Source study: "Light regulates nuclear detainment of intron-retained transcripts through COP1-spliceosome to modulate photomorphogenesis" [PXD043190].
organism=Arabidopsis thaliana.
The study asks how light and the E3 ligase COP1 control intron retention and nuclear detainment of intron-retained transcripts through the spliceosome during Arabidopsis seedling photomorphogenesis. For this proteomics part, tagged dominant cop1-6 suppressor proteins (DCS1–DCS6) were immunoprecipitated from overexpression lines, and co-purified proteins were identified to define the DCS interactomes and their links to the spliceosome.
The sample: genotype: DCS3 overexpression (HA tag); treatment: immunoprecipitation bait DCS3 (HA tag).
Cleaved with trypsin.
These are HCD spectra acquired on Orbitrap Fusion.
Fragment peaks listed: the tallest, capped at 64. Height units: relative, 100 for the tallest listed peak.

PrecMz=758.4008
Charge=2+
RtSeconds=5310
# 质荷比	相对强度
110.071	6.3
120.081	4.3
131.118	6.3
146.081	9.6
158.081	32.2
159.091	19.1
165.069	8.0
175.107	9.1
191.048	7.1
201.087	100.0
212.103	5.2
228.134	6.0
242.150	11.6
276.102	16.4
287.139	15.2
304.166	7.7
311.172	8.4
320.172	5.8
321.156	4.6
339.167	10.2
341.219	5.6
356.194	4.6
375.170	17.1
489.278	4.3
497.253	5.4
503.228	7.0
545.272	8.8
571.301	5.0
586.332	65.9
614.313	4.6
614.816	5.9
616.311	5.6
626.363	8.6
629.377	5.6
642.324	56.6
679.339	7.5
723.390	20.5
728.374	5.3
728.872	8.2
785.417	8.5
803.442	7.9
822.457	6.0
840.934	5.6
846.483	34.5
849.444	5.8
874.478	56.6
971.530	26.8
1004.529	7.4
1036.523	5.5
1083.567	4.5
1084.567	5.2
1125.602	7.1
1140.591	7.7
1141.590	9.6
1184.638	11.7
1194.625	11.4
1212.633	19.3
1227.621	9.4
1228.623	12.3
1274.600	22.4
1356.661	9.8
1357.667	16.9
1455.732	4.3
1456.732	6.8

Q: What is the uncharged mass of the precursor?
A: It is 1514.787 Da, since (m/z − 1.00728) × 2 gives that value.

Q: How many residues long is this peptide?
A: Peptide length = 14 residues.

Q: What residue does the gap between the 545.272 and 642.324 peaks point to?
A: Difference 97.052, in line with proline (P) (residue mass 97.053).

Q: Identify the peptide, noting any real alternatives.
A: YRIPVSSAPPGSWV (high, 99%)

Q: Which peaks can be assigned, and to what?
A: immonium W (159.091) | y2 (304.166) | b2 (320.172) | internal-PPGS (339.167) | y5 (545.272) | b5 (629.377) | y6 (642.324) | b7 (803.442) | a8 (846.483) | b8 (874.478) | b9 (971.530) | b11 (1125.602) | a12 (1184.638) | b12-H2O (1194.625) | b12 (1212.633)

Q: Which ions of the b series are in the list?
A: b2, b5, b7, b8, b9, b11 and b12.